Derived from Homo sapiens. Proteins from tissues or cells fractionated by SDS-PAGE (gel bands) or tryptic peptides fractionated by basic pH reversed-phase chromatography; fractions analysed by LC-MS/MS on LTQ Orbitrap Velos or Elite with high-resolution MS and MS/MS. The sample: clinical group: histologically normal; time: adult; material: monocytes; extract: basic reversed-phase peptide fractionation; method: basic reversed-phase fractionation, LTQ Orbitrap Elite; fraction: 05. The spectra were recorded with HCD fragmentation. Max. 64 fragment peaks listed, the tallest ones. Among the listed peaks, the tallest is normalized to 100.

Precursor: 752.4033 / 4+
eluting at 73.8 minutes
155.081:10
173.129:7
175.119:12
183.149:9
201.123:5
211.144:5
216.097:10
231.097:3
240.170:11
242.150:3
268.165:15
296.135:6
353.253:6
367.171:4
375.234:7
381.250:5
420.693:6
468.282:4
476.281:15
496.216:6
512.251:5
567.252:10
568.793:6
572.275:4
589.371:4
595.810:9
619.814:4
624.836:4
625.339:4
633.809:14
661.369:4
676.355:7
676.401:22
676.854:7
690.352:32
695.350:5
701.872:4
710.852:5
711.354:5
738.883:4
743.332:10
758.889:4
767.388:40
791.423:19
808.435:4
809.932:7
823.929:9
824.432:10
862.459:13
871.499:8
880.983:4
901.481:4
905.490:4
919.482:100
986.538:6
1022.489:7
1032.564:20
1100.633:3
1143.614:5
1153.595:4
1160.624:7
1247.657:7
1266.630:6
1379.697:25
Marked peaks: y1+ at 175.119 | y3+ at 375.234 | y4+ at 476.281 | y5+ at 589.371 | y6+ at 676.401 | y7+ at 791.423 | y8+ at 862.459 | y9+ at 919.482 | y10+ at 1032.564 | y11+ at 1160.624 | y12+ at 1247.657 | b3+ at 296.135 | b4+ at 367.171 | b5+ at 496.216 | b6+ at 567.252 | b7+ at 695.350 | b9+ at 905.490 | b12++ at 633.809 | b13+ at 1379.697 | b13++ at 690.352 | b14++ at 738.883 | b15++ at 767.388 | b16++ at 823.929 | y9-H2O+ at 901.481 | internal PG at 155.081 | internal LS-CO at 173.129 | internal PI-CO at 183.149 | internal LS at 201.123 | internal PI at 211.144 | internal SQ at 216.097 | internal TE at 231.097 | internal QL at 242.150 | internal LPG at 268.165 | internal LPGI at 381.250 | internal PGILS at 468.282 | internal PITEM at 572.275 | b16++ isotope at 824.432
Proposed peptide: TGHAEAKPITEMLPGILSQLGADSLTSLR [0.99]
Modified residues: none
Backbone bonds with an ion: 22 of 28
Source protein: Transcription factor BTF3 homolog 4 (BTF3L4, Q96K17)
Residues: 86-114
Taxon: Homo sapiens
Stretches of unproven order: T1-H3, P8-I9, T10-M12, S27-L28